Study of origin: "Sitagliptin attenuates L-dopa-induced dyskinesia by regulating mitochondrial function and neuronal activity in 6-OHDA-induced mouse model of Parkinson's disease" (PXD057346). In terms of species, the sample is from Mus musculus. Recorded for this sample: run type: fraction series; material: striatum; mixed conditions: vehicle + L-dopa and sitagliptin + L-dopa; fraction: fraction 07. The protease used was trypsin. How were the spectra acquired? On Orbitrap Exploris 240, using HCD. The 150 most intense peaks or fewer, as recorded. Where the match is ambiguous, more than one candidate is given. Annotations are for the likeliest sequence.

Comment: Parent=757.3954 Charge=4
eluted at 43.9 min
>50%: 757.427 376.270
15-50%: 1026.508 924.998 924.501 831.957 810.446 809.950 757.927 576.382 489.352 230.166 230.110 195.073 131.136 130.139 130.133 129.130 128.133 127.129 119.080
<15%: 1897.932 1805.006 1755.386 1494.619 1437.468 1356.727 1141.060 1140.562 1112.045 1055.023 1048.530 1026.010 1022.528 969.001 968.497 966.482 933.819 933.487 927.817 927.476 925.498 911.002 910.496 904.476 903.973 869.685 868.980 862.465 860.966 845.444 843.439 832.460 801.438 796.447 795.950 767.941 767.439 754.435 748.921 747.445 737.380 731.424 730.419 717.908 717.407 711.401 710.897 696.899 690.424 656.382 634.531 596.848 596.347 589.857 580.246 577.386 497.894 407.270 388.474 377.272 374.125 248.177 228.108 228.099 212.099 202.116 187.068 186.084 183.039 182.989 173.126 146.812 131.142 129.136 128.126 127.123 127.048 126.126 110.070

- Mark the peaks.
  y1 +K[TMT6plex] at 376.270, y2 +I at 489.352, y3 +S at 576.382, y4 +N at 690.424, y5 +G at 747.445, y6 +D at 862.465, y8 +GE at 1048.530, b2 +TQ at 230.110, b9 at 966.482, b11²⁺ +PK[TMT6plex] at 710.897, b12²⁺ +L at 767.439, b13²⁺ +E at 831.957, b15²⁺ +GQ at 924.501, b19²⁺ at 1140.562, y5-NH3 at 730.419, y6-NH3 at 845.444, y15-NH3²⁺ at 1022.528, b2-H2O at 212.099, a2 at 202.116, GQ internal at 186.084, EG internal at 187.068, DGNS internal at 374.125, cleaved tag at 230.166, reporter ion at 126.126, reporter ion at 127.123, reporter ion at 127.129, reporter ion at 128.126, reporter ion at 128.133, reporter ion at 129.130, reporter ion at 129.136, reporter ion at 130.133, reporter ion at 130.139, reporter ion at 131.136, reporter ion at 131.142, y1 iso1 at 377.272, y3 iso1 at 577.386, b11²⁺ iso1 at 711.401, y5-NH3 iso1 at 731.424, b12²⁺ iso1 at 767.941, b13²⁺ iso1 at 832.460, b15²⁺ iso1 at 924.998, b15²⁺ iso2 at 925.498, b19²⁺ iso1 at 1141.060

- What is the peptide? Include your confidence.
  TQPVREPSAPK[TMT6plex]LEGQMGEDGNSIK[TMT6plex]
P(correct): 0.99